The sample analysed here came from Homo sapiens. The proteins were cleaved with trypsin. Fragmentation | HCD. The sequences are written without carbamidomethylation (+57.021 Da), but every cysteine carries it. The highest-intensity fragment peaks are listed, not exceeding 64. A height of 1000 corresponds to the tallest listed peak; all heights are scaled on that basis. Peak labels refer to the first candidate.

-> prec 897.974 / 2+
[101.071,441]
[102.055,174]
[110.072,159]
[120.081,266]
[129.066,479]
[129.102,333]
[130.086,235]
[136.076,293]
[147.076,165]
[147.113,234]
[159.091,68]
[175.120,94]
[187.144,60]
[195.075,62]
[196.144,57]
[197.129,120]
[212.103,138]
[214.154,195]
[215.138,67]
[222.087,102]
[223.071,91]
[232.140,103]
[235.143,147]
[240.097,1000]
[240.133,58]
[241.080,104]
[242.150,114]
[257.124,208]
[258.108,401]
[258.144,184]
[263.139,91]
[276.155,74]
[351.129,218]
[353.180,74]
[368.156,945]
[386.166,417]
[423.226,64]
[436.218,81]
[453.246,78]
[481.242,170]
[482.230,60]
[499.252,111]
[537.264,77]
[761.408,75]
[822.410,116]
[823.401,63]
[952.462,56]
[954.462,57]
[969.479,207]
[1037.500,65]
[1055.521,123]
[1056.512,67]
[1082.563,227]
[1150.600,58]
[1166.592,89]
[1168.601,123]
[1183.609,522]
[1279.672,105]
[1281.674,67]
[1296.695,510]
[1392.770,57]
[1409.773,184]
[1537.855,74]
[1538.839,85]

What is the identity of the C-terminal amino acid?
Lysine [K].

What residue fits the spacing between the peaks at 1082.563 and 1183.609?
Peak-to-peak difference 101.046; matches threonine (T), residue mass 101.048.

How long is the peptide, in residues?
It contains 14 residues.

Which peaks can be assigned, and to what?
147.113 is y1, 276.155 is y2, 423.226 is y3, 537.264 is y4, 822.410 is y6, 969.479 is y7, 1082.563 is y8, 1183.609 is y9, 1296.695 is y10, 1409.773 is y11, 258.108 is b2, 386.166 is b3, 499.252 is b4, 129.102 is y1-H2O, 130.086 is y1-NH3, 258.144 is y2-H2O, 1166.592 is y9-NH3, 1279.672 is y10-NH3, 240.097 is b2-H2O, 241.080 is b2-NH3, 368.156 is b3-H2O, 481.242 is b4-H2O, 482.230 is b4-NH3, 102.055 is a1, 187.144 is internal-LT-CO, 197.129 is internal-LT-H2O, 214.154 is internal-QI-CO, 215.138 is internal-LT, 242.150 is internal-QI, 257.124 is internal-QQ, 101.071 is Q immonium, 120.081 is F immonium

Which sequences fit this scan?
  EQQILTLFRENFEK (prob. 99%)

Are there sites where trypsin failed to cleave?
Missed cleavages: 1; C-terminal to R9.

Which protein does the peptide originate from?
Endoribonuclease LACTB2 (LACTB2, Q53H82), residues 221 to 234.